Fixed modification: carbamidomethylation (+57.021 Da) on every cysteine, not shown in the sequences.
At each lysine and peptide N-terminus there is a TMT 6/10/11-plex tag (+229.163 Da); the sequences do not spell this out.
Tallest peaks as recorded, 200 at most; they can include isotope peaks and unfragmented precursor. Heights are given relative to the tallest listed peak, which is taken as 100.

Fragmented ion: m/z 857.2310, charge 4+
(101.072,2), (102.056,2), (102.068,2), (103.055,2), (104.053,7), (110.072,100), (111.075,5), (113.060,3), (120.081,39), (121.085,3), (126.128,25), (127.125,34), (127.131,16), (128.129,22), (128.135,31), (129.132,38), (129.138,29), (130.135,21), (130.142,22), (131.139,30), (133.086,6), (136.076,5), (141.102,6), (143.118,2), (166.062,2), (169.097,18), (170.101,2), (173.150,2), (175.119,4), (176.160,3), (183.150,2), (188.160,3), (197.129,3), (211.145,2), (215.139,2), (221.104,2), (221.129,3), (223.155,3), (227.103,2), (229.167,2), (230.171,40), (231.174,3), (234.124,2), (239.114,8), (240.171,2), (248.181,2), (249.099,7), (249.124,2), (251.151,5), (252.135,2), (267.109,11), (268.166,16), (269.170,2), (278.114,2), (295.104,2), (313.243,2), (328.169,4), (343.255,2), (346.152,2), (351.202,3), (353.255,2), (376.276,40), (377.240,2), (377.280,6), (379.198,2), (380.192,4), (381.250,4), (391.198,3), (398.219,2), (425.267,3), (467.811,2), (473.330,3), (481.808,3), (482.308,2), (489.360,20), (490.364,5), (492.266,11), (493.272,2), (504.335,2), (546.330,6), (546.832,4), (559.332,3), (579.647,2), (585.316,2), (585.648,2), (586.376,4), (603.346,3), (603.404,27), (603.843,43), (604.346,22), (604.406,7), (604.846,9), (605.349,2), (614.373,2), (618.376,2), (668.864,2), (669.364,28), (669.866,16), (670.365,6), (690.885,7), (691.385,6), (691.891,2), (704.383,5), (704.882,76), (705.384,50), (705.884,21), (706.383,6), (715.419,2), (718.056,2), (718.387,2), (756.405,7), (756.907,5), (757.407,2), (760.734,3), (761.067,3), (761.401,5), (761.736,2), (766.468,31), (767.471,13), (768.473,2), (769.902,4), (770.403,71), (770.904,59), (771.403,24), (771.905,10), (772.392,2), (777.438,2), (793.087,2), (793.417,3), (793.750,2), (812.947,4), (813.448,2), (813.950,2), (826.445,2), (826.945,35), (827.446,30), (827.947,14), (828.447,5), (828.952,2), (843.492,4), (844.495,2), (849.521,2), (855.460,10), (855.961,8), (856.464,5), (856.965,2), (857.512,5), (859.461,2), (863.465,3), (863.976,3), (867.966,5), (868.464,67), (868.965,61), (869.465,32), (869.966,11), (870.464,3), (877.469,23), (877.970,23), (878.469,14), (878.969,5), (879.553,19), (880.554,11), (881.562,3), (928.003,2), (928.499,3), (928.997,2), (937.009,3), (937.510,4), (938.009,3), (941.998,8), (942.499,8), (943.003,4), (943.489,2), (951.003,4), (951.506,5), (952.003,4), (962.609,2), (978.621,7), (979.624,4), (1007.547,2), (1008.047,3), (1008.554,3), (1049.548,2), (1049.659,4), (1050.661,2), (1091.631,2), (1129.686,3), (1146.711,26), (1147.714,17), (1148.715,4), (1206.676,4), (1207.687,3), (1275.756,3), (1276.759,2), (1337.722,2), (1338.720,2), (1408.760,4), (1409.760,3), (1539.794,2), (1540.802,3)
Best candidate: FDKIEDMAMLTFLHEPAVLYNLK (confident, 99%)
Modifications: only the fixed ones; Chemical formula: C151[13C]12H256N31[15N]3O41S2; Calculated mass: 3424.8747 Da; Share of listed intensity explained: 89%; Bond coverage: 22 of 22; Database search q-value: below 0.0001
Marked peaks: 110.072 = imm. H; 704.882 = b8^2; 770.403 = b9^2; 868.464 = b11-H2O^2; 868.965 = b11-H2O^2+i; 770.904 = b9^2+i; 705.384 = b8^2+i; 603.843 = b6^2; 376.276 = y1; 230.171 = intact tag; 120.081 = imm. F; 129.132 = reporter ion; 826.945 = b10^2; 127.125 = reporter ion; 869.465 = b11-H2O^2+2i; 766.468 = y4; 128.135 = reporter ion; 827.446 = b10^2+i; 131.139 = reporter ion; 129.138 = reporter ion; 669.364 = b7^2; 603.404 = y3; 1146.711 = y8; 126.128 = reporter ion; 771.403 = b9^2+2i; 877.469 = b11^2; 877.970 = b11^2+i; 130.142 = reporter ion; 128.129 = reporter ion; 604.346 = b6^2+i; 705.884 = b8^2+2i; 130.135 = reporter ion; 489.360 = y2; 879.553 = y5; 169.097 = int. PA; 1147.714 = y8+i; 268.166 = int. PAV; 669.866 = b7^2+i; 127.131 = reporter ion; 827.947 = b10^2+2i; 878.469 = b11^2+2i; 767.471 = y4+i; 267.109 = int. HE; 880.554 = y5+i; 869.966 = b11-H2O^2+3i; 492.266 = b2; 771.905 = b9^2+3i; 604.846 = b6^2+2i; 942.499 = b12-H2O^2+i; 941.998 = b12-H2O^2; 239.114 = int. HE-CO; 249.099 = int. HE-H2O; 978.621 = y6; 604.406 = y3+i; 104.053 = imm. M; 377.280 = y1+i; 546.330 = b5^2; 141.102 = int. PA-CO; 670.365 = b7^2+2i; 706.383 = b8^2+3i; 828.447 = b10^2+3i; 761.401 = b9-H2O^2; 136.076 = imm. Y; 251.151 = int. LH; 951.506 = b12^2+i; 490.364 = y2+i; 111.075 = imm. H+i; 878.969 = b11^2+3i; 1148.715 = y8+2i; 381.250 = int. PAVL; 951.003 = b12^2; 1408.760 = b8; 979.624 = y6+i; 586.376 = y3-NH3; 1206.676 = b6; 1049.659 = y7; 952.003 = b12^2+2i; 943.003 = b12-H2O^2+2i; 546.832 = b5^2+i; 380.192 = int. LHE; 121.085 = imm. F+i; 761.067 = b15^3+i; 760.734 = b15^3; 425.267 = b3^2; 197.129 = int. LT-H2O; 221.129 = int. TF-CO; 1409.760 = b8+i; 231.174 = intact tag+i; 391.198 = int. LYN; 1129.686 = y8-NH3; 1540.802 = b9+i; 1008.047 = b13^2+i; 881.562 = y5+2i; 793.417 = b16^3+i; 1207.687 = b6+i; 1275.756 = y9; 481.808 = b4^2; 1008.554 = b13^2+2i; 223.155 = int. LH-CO; 377.240 = b1; 793.750 = b16^3+2i; 1007.547 = b13^2; 269.170 = int. PAV+i; 768.473 = y4+2i; 102.056 = imm. E; 1337.722 = b7; 493.272 = b2+i; 278.114 = int. YN; 1539.794 = b9; 1050.661 = y7+i; 1276.759 = y9+i; 227.103 = int. EP; 215.139 = int. LT; 715.419 = int. DKIE; 249.124 = int. TF; 605.349 = b6^2+3i; 849.521 = b3; 398.219 = int. FLH; 962.609 = b4; 170.101 = int. PA+i; 793.087 = b16^3; 482.308 = b4^2+i; 1338.720 = b7+i

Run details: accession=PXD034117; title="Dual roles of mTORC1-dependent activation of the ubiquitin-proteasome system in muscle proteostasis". Organism of origin: Mus musculus. The sample: material: skeletal muscle. The proteins underwent trypsin digestion. Data acquired on Q Exactive HF.